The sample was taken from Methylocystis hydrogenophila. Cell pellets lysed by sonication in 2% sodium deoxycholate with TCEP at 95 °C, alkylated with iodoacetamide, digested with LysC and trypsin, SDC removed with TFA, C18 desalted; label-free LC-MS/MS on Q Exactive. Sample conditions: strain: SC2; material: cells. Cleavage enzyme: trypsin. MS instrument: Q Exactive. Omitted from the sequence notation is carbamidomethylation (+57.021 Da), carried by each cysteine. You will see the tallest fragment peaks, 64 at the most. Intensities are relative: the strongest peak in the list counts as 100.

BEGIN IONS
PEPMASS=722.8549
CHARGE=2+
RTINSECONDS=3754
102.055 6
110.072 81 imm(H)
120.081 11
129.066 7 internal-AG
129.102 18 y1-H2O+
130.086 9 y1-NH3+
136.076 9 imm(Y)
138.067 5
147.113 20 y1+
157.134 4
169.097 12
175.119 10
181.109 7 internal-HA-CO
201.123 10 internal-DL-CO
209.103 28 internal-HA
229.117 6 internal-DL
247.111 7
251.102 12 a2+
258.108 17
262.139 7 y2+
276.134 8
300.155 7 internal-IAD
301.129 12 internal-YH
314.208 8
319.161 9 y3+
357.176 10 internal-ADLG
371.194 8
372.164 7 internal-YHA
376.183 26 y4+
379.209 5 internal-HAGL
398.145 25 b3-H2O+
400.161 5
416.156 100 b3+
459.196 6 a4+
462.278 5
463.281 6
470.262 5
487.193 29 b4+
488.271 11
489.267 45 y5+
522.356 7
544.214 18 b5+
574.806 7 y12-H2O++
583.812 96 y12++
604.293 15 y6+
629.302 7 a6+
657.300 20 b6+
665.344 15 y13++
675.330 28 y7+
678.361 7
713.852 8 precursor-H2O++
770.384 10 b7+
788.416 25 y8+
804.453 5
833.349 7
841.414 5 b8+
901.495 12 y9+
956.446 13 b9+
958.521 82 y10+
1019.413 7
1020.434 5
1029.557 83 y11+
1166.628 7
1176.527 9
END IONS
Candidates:
#1 DYHAGLIADLGGDK: 99%
Elemental formula: C63H97N17O22 | Calculated mass: 1443.6994 Da | Error: -2.9 ppm | Explained intensity: 84% | Backbone bonds with an ion: 13 of 13